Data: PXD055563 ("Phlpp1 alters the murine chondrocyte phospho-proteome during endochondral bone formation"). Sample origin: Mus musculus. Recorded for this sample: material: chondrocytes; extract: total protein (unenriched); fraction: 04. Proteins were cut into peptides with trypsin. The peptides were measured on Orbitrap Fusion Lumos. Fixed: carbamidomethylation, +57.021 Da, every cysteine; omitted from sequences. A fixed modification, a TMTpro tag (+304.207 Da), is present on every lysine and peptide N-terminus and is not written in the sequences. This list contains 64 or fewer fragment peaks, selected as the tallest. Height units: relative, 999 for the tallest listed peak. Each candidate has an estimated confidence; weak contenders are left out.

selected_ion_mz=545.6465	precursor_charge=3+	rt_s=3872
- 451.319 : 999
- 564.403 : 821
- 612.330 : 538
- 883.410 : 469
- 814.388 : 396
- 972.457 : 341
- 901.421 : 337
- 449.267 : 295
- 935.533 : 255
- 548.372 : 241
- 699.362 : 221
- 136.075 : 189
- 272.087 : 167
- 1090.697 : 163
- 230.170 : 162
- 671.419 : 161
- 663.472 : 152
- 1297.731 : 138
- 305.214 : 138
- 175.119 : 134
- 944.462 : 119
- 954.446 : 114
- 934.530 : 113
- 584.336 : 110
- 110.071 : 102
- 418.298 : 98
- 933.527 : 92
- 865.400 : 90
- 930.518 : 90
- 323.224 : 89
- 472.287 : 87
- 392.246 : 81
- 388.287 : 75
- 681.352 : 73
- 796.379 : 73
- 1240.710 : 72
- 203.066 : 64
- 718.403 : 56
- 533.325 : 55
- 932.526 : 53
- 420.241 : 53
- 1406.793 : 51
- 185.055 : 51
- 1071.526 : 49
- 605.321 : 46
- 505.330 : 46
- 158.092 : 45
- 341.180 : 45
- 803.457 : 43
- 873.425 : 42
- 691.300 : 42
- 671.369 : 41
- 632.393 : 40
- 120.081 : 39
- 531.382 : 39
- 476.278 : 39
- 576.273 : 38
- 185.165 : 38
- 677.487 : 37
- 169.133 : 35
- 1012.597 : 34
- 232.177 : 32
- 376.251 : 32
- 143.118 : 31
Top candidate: SGYSDSAVLK
Reliability: very high, 99%
Calculated mass: 1633.9172 Da
Mass error: +0.3 ppm
Bond coverage: 9 of 9
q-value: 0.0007
Measured neutral mass: 1633.918 Da
Cleavage: one end was not made by the enzyme
Order taken from the database: none
Identified fragments: 136.075 -> imm. Y; 185.055 -> int(SD-H2O); 203.066 -> int(SD); 305.214 -> whole tag; 392.246 -> b1; 449.267 -> b2; 451.319 -> y1; 564.403 -> y2; 584.336 -> a3; 612.330 -> b3; 663.472 -> y3; 671.369 -> a4; 681.352 -> b4-H2O; 699.362 -> b4; 796.379 -> b5-H2O; 814.388 -> b5; 873.425 -> a6; 883.410 -> b6-H2O; 901.421 -> b6; 944.462 -> a7; 954.446 -> b7-H2O; 972.457 -> b7; 1071.526 -> b8